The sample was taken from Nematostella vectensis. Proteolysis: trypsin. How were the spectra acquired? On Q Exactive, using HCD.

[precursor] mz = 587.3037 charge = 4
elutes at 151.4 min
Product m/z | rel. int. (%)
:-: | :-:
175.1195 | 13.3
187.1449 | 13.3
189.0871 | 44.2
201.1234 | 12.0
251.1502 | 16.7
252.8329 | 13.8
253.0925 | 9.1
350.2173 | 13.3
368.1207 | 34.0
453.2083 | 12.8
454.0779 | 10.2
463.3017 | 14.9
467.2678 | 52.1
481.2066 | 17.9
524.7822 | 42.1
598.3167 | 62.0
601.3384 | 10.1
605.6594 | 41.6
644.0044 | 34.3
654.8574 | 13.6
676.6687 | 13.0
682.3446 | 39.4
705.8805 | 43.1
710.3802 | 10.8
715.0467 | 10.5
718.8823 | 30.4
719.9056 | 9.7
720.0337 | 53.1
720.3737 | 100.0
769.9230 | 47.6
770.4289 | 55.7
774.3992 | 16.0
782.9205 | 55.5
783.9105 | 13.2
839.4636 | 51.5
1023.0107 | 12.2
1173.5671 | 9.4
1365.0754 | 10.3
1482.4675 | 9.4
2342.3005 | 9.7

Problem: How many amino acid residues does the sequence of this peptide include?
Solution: Peptide length = 20 residues.

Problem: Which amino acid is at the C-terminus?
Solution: Arginine, i.e. R.

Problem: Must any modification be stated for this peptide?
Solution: Negative.

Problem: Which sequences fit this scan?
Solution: STIDDHIQQLFDALMSSLRR
P(correct): 0.99

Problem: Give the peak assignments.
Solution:
  720.3737 y18+++ iso1
  598.3167 y10++
  782.9205 y13++
  720.0337 y18+++
  467.2678 y8++
  839.4636 y14++
  189.0871 b2+
  524.7822 y9++
  605.6594 y15+++
  682.3446 y17+++
  644.0044 y16+++
  368.1207 DDH internal
  718.8823 y12++
  481.2066 IDDH internal
  251.1502 HI internal
  774.3992 y13-NH3++
  654.8574 y11++
  175.1195 y1+
  1023.0107 y17++
  201.1234 SL internal
  710.3802 y12-NH3++
  601.3384 y5-NH3+
  253.0925 DH internal

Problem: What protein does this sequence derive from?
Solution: Cytoplasmic dynein 2 heavy chain 1 (NEMVEDRAFT_v1g244113, A7SBE7), residues 927 to 946; number of other genes with the same peptide: 1.